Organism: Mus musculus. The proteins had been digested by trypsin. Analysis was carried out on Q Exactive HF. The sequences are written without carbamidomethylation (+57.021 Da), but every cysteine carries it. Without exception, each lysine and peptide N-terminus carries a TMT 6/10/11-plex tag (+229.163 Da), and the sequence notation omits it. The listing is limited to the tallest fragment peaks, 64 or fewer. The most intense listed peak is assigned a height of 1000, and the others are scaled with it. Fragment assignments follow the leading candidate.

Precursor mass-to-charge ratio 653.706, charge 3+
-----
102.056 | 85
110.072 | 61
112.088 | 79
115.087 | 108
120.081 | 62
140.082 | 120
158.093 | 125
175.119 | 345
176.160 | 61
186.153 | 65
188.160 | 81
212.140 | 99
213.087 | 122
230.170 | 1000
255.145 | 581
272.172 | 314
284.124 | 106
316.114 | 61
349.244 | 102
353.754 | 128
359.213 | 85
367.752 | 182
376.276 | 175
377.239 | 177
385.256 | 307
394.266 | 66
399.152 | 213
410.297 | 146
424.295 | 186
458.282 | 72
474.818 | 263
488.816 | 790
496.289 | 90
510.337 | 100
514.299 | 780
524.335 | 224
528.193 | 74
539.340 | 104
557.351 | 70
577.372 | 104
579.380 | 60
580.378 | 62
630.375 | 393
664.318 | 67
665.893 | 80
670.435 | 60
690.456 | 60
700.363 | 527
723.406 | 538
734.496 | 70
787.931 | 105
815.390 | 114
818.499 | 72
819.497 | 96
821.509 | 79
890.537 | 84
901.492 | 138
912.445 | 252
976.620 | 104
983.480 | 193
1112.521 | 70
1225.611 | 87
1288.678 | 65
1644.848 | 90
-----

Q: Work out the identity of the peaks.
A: 175.12 is y1 +R; 272.17 is y2 +P; 385.26 is y3 +L; 514.30 is y4 +E; 700.36 is y6 +AD; 815.39 is y7 +D; 912.45 is y8 +P; 983.48 is y9 +A; 1112.52 is y10 +E; 1225.61 is y11 +L; 377.24 is b1 +F; 734.50 is b2 +K; 367.75 is b2^2+; 424.30 is b3^2+ +L; 976.62 is b4 +E; 488.82 is b4^2+; 524.34 is b5^2+ +A; 630.38 is b7^2+ +PD; 665.89 is b8^2+ +A; 723.41 is b9^2+ +D; 787.93 is b10^2+ +E; 158.09 is y1-NH3; 255.15 is y2-NH3; 496.29 is y4-H2O; 349.24 is a1; 213.09 is PD internal; 284.12 is APD internal; 316.11 is ADE internal; 399.15 is PDAD internal; 528.19 is PDADE internal; 102.06 is E immonium; 112.09 is R-NH3 immonium; 120.08 is F immonium; 230.17 is cleaved tag

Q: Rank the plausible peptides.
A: FKLEAPDADELPR
ID confidence: 99%

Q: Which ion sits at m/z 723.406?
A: At m/z 723.406: b9^2+, corresponding to the first 9 residues (FKLEAPDAD), charge 2+.

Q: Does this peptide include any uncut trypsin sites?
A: Total missed: 1 (after K2).

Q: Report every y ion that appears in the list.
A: y1, y2, y3, y4, y6, y7, y8, y9, y10 and y11.